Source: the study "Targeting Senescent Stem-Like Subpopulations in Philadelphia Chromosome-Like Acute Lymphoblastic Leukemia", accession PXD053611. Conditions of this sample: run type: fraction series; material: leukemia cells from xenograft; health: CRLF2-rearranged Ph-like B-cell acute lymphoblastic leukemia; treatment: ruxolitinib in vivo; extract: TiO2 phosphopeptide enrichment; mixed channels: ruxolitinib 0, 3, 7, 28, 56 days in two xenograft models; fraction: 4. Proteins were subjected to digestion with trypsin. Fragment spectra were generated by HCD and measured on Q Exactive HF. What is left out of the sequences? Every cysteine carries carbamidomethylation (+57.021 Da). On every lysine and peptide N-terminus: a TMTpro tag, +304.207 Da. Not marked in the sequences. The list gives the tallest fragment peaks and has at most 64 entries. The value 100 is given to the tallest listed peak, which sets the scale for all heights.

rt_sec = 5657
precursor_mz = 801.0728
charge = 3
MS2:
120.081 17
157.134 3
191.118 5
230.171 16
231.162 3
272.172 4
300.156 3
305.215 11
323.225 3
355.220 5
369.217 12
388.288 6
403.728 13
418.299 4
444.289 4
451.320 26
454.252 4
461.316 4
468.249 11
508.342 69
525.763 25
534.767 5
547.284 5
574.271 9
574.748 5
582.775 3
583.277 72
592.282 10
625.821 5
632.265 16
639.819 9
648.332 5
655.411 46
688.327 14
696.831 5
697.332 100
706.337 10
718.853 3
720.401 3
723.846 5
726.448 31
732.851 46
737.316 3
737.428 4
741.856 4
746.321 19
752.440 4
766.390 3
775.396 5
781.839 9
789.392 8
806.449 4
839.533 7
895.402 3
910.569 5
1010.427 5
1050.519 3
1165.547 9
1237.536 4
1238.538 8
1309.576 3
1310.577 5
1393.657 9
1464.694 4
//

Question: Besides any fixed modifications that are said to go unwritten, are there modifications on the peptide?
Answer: Yes. Modification(s): phosphorylation on S4.

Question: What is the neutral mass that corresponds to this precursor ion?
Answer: 2400.197 Da, obtained as 3 × (m/z − 1.00728).

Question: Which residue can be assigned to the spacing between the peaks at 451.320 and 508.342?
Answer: Peak-to-peak difference 57.022; matches glycine (G), residue mass 57.021.

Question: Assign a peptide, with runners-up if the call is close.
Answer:
1. RFES[Phospho]EDDIDALAFGK (near certain, 99%)

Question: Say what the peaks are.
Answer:
- imm. F, 120.08
- b1++, 231.16
- int(IDA), 300.16
- cleaved tag, 305.22
- b3++, 369.22
- b4-H3PO4++, 403.73
- y1, 451.32
- b1, 461.32
- b5-H3PO4++, 468.25
- y2, 508.34
- b6-H3PO4++, 525.76
- b6++, 574.75
- b7-H3PO4++, 583.28
- b7++, 632.27
- b8-H3PO4++, 639.82
- y3, 655.41
- b9-H3PO4++, 697.33
- b3-NH3, 720.40
- y4, 726.45
- b10-H3PO4++, 732.85
- b9-H2O++, 737.32
- b3, 737.43
- b9++, 746.32
- b10++, 781.84
- b11-H3PO4++, 789.39
- b4-H3PO4, 806.45
- y5, 839.53
- y6, 910.57
- b6-H3PO4, 1050.52
- b7-H3PO4, 1165.55
- b9-H3PO4, 1393.66
- b10-H3PO4, 1464.69

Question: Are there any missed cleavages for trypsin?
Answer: Yes, 1; the enzyme did not cut after R1.

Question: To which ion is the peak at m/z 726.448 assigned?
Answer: The m/z 726.448 peak is y4, meaning the last 4 residues (AFGK), charge 1+.